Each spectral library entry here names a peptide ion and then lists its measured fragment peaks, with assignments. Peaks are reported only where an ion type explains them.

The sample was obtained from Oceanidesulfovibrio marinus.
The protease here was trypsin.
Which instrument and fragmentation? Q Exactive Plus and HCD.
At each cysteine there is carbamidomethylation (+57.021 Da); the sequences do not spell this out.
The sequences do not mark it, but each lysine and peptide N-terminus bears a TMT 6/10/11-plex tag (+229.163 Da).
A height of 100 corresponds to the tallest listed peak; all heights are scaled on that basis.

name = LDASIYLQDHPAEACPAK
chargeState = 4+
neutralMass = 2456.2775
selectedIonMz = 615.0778
# m/z | Relative intensity | label
544.364 | 100 | y3
272.686 | 66 | y3 2+
133.043 | 55 | imm C(cam)
376.275 | 49 | y1
447.312 | 38 | y2
136.075 | 33 | imm Y
841.931 | 30 | b13 2+
877.450 | 26 | b14 2+
729.433 | 19 | b5
110.071 | 14 | imm H
693.365 | 11 | b10 2+
892.495 | 10 | b6
230.170 | 10 | tag ion
141.102 | 8 | internal-PA-CO
169.097 | 8 | internal-PA
369.176 | 7 | internal-PAEA
777.410 | 7 | b12 2+
1248.664 | 7 | b9
298.139 | 6 | internal-PAE
598.338 | 6 | b4-H2O
458.279 | 5 | b2
957.464 | 5 | b15 2+
352.701 | 5 | y4 2+
1385.726 | 3 | b10
529.317 | 3 | b3
225.098 | 3 | internal-DH-CO
1005.578 | 3 | b7
343.253 | 3 | b1
249.159 | 3 | internal-IY-CO
711.422 | 3 | b5-H2O
235.118 | 2 | internal-HP
741.892 | 2 | b11 2+
1133.638 | 2 | b8
701.438 | 2 | a5
381.151 | 2 | internal-QDH
529.206 | 2 | internal-PAEAC
253.092 | 2 | internal-DH
868.945 | 2 | b14-H2O 2+ 13C
704.393 | 2 | y4
277.154 | 2 | internal-IY
494.235 | 1 | internal-LQDH
526.355 | 1 | y3-H2O
201.087 | 1 | internal-AE
272.124 | 1 | internal-AEA
244.092 | 1 | internal-QD
868.445 | 1 | b14-H2O 2+
832.928 | 1 | b13-H2O 2+
783.398 | 1 | y12 2+
1072.559 | 1 | y8
242.149 | 1 | internal-LQ
435.197 | 1 | internal-HPAE
315.259 | 1 | a1
204.080 | 1 | internal-AC-CO
232.075 | 1 | internal-AC
357.175 | 1 | internal-LQD
Match probability: 99%

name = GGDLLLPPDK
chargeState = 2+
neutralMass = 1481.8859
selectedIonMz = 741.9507
# m/z | Relative intensity | label
685.408 | 100 | b5
798.492 | 54 | b6
376.275 | 37 | y1
459.239 | 28 | b3
230.170 | 18 | tag ion
572.323 | 12 | b4
770.497 | 5 | a6
1024.660 | 5 | y7
1107.623 | 5 | b9
588.354 | 4 | y3
657.414 | 4 | a5
491.302 | 3 | y2
287.191 | 2 | b1
911.577 | 2 | y6
667.400 | 2 | b5-H2O
324.227 | 1 | internal-LLP
Match probability: 99%